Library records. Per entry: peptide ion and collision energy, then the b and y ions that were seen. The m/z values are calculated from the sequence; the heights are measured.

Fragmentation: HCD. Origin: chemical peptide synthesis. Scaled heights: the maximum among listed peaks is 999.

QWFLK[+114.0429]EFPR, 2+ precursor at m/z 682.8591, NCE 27
- 175.1190	250 = y1
- 272.1717	579 = y2
- 315.1452	240 = b2
- 419.2401	280 = y3
- 452.2560	170 = y6^2
- 462.2136	160 = b3
- 525.7902	490 = y7^2
- 548.2827	659 = y4
- 790.4206	889 = y5
- 903.5047	629 = y6
- 1050.5731	999 = y7

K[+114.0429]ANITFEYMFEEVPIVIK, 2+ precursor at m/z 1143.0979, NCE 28
- 260.1969	130 = y2
- 314.1823	250 = b2
- 359.2653	150 = y3
- 428.2252	210 = b3
- 541.3093	599 = b4
- 569.4021	999 = y5
- 642.3569	280 = b5
- 668.4705	110 = y6
- 789.4254	270 = b6
- 797.5131	110 = y7
- 809.3663	100 = b12^2
- 918.4680	240 = b7
- 926.5557	200 = y8
- 1073.6241	310 = y9
- 1081.5312	230 = b8
- 1204.6646	300 = y10
- 1212.5718	140 = b9
- 1367.7279	470 = y11
- 1496.7705	320 = y12
- 1643.8390	320 = y13
- 1716.7938	210 = b13
- 1744.8866	410 = y14
- 1857.9707	130 = y15
- 1972.0137	120 = y16

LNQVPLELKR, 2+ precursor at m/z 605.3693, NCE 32
- 175.1190	110 = y1
- 228.1343	130 = b2
- 356.1928	330 = b3
- 378.2423	60 = y6^2
- 416.2980	30 = y3
- 455.2613	50 = b4
- 545.3406	20 = y4
- 548.8273	30 = y9^2
- 755.4774	999 = y6
- 854.5458	150 = y7
- 982.6044	80 = y8
- 1096.6473	10 = y9

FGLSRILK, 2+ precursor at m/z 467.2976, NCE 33
- 147.1128	210 = y1
- 205.0972	190 = b2
- 260.1969	60 = y2
- 281.1608	50 = b5^2
- 337.7029	40 = b6^2
- 365.2527	60 = y6^2
- 393.7634	180 = y7^2
- 561.3143	170 = b5
- 616.4141	380 = y5
- 674.3984	160 = b6
- 729.4981	320 = y6
- 786.5196	999 = y7

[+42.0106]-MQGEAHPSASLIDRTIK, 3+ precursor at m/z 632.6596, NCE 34
- 147.1128	250 = y1
- 259.1765	90 = y4^2
- 260.1969	30 = y2
- 302.1169	210 = b2
- 359.1384	120 = b3
- 361.2445	30 = y3
- 373.2320	70 = y6^2
- 429.7740	20 = y7^2
- 473.2900	30 = y8^2
- 488.1810	80 = b4
- 517.3456	270 = y4
- 552.3246	50 = y10^2
- 600.8510	470 = y11^2
- 632.3726	300 = y5
- 669.3804	190 = y12^2
- 696.2770	50 = b6
- 704.8990	120 = y13^2
- 745.4567	280 = y6
- 769.4203	70 = y14^2
- 797.9310	689 = y15^2
- 858.5407	70 = y7
- 861.9603	160 = y16^2
- 945.5728	150 = y8
- 1016.6099	90 = y9
- 1038.4309	20 = b10
- 1103.6418	130 = y10
- 1200.6947	999 = y11
- 1337.7535	30 = y12

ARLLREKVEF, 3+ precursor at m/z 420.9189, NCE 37
- 166.0863	729 = y1
- 228.1455	100 = b2
- 305.7110	250 = b5^2
- 341.2296	100 = b3
- 370.2323	480 = b6^2
- 434.2798	999 = b7^2
- 454.3136	100 = b4
- 483.8140	140 = b8^2
- 548.3353	250 = b9^2
- 739.4573	170 = b6
- 867.5523	40 = b7

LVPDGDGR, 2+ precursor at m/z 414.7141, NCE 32
- 175.1190	440 = y1
- 213.1598	170 = b2
- 232.1404	709 = y2
- 308.6379	999 = y6^2
- 347.1674	30 = y3
- 358.1721	20 = y7^2
- 404.1888	659 = y4
- 519.2158	809 = y5
- 616.2686	909 = y6
- 715.3369	20 = y7

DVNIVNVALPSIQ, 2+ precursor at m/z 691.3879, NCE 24
- 147.0764	340 = y1
- 215.1026	70 = b2
- 260.1605	110 = y2
- 329.1456	300 = b3
- 442.2296	370 = b4
- 444.2453	999 = y4
- 541.2980	230 = b5
- 557.3293	270 = y5
- 628.3665	110 = y6
- 655.3409	90 = b6
- 727.4349	40 = y7
- 754.4094	270 = b7
- 825.4465	360 = b8
- 841.4778	60 = y8
- 938.5306	470 = b9
- 940.5462	50 = y9
- 1035.5834	20 = b10
- 1122.6154	80 = b11
- 1235.6995	90 = b12

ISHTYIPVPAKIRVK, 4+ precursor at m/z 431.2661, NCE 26
- 147.1128	30 = y1
- 271.1886	20 = y7^3
- 301.6503	20 = b5^2
- 322.2343	20 = y5^2
- 336.5623	140 = y9^3
- 338.1823	20 = b3
- 357.7529	20 = y6^2
- 358.1923	20 = b6^2
- 406.2793	999 = y7^2
- 406.7187	70 = b7^2
- 439.2299	30 = b4
- 455.8135	50 = y8^2
- 504.3398	460 = y9^2
- 515.3664	40 = y4
- 536.9910	120 = y14^3
- 560.8819	20 = y10^2
- 602.2933	230 = b5
- 643.4614	50 = y5
- 692.9374	30 = y12^2
- 714.4985	40 = y6
- 715.3774	100 = b6
- 811.5512	190 = y7

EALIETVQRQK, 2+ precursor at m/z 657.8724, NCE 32
- 147.1128	40 = y1
- 201.0870	749 = b2
- 275.1714	30 = y2
- 314.1711	689 = b3
- 380.2272	40 = y6^2
- 427.2551	80 = b4
- 431.2725	130 = y3
- 444.7485	120 = y7^2
- 501.2906	290 = y8^2
- 556.2977	30 = b5
- 557.8326	290 = y9^2
- 559.3311	240 = y4
- 593.3511	110 = y10^2
- 657.3454	30 = b6
- 759.4471	559 = y6
- 888.4897	999 = y7
- 1001.5738	410 = y8
- 1040.5735	30 = b9
- 1114.6578	80 = y9
- 1168.6321	30 = b10

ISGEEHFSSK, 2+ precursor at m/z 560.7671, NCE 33
- 147.1128	230 = y1
- 201.1234	240 = b2
- 234.1448	170 = y2
- 258.1448	40 = b3
- 303.1557	40 = y5^2
- 321.1768	240 = y3
- 367.6770	30 = y6^2
- 387.1874	30 = b4
- 432.1983	40 = y7^2
- 460.7090	380 = y8^2
- 468.2453	300 = y4
- 504.2251	819 = y9^2
- 605.3042	330 = y5
- 653.2889	80 = b6
- 734.3468	320 = y6
- 863.3893	120 = y7
- 920.4108	869 = y8
- 1007.4429	999 = y9

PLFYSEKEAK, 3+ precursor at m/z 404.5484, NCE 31
- 147.1128	360 = y1
- 211.1441	569 = b2
- 218.1499	400 = y2
- 238.1474	30 = y4^2
- 346.1847	70 = y6^2
- 347.1925	240 = y3
- 358.2125	310 = b3
- 427.7163	290 = y7^2
- 475.2875	270 = y4
- 497.7477	20 = b8^2
- 501.2505	340 = y8^2
- 521.2758	90 = b4
- 557.7926	150 = y9^2
- 604.3301	190 = y5
- 608.3079	40 = b5
- 691.3621	999 = y6
- 737.3505	10 = b6
- 854.4254	739 = y7
- 1001.4938	140 = y8

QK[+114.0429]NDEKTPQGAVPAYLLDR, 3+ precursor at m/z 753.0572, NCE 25
- 175.1190	40 = y1
- 371.2037	30 = b2
- 403.2299	20 = y3
- 424.2372	270 = y7^2
- 473.7715	30 = y8^2
- 516.3140	20 = y4
- 528.2595	10 = b8^2
- 592.2888	20 = b9^2
- 650.3564	230 = y12^2
- 656.3180	70 = b11^2
- 679.3774	40 = y5
- 700.8802	20 = y13^2
- 705.8522	140 = b12^2
- 750.4145	50 = y6
- 764.9277	20 = y14^2
- 829.4490	40 = y15^2
- 847.4672	999 = y7
- 857.4112	20 = b6
- 886.9625	30 = y16^2
- 943.9839	70 = y17^2
- 946.5356	90 = y8
- 958.4589	40 = b7
- 1017.5728	30 = y9
- 1074.5942	120 = y10
- 1202.6528	20 = y11
- 1299.7056	60 = y12

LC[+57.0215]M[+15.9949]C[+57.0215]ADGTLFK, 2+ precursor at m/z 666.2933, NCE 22
- 147.1128	110 = y1
- 274.1220	639 = b2
- 294.1812	180 = y2
- 407.2653	80 = y3
- 421.1574	90 = b3
- 508.3130	30 = y4
- 529.7359	220 = y9^2
- 565.3344	180 = y5
- 581.1880	50 = b4
- 609.7512	999 = y10^2
- 652.2252	70 = b5
- 680.3614	170 = y6
- 751.3985	160 = y7
- 767.2521	100 = b6
- 824.2736	10 = b7
- 911.4291	320 = y8
- 925.3212	40 = b8
- 1038.4053	50 = b9
- 1058.4645	739 = y9
- 1185.4738	50 = b10
- 1218.4952	30 = y10